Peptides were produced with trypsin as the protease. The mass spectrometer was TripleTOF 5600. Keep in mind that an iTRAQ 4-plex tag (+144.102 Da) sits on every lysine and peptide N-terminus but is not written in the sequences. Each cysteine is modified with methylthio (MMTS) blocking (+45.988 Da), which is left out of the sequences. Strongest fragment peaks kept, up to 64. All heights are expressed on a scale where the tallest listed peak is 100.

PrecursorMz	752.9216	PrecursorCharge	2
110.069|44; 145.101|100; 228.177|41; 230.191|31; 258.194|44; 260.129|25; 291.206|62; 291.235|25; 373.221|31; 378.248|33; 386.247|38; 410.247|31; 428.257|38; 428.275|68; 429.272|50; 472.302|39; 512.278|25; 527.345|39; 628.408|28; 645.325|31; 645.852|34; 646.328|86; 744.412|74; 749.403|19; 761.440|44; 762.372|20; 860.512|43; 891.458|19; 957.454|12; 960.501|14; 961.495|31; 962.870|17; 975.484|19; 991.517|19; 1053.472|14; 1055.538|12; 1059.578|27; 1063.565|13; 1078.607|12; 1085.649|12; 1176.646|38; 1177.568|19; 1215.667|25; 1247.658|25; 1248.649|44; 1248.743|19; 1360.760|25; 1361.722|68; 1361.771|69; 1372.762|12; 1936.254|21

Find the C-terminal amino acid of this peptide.
K, that is, lysine.

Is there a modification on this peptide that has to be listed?
None to report.

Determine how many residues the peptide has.
A total of 12 residues.

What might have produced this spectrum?
LAGGSDVFSVHK
Confidence: near certain
Other contenders: none close

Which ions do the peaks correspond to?
110.069 imm(H)
258.194 b1
386.247 b3
428.275 y2
527.345 y3
645.325 b6
744.412 b7
761.440 y5
860.512 y6
891.458 b8
960.501 b9-H2O
1059.578 b10-H2O
1247.658 y11